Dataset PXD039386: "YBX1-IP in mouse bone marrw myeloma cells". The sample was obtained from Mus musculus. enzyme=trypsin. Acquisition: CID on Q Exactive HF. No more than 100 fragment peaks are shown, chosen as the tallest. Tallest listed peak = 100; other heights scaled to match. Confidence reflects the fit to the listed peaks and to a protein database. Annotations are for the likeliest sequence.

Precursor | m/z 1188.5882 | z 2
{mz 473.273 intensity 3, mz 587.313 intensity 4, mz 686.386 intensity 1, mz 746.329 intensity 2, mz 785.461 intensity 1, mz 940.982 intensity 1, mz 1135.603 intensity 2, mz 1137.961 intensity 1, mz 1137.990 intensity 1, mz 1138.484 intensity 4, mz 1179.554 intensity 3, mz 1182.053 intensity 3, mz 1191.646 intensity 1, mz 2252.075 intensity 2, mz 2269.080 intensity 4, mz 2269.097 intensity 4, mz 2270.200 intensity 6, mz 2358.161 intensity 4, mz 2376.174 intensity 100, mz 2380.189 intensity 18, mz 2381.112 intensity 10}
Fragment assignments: [(473.273, "y4"), (587.313, "y5"), (686.386, "y6"), (746.329, "b6"), (785.461, "y7"), (2376.174, "precursor")]
Shortlist:
- [Carbamidomethyl]-GHFEAFGTLTDC[Carbamidomethyl]VVVVNPQTK: 25%
- GH[Carbamidomethyl]FEAFGTLTDC[Carbamidomethyl]VVVVNPQTK: 10%
The doubt is over which residue is modified.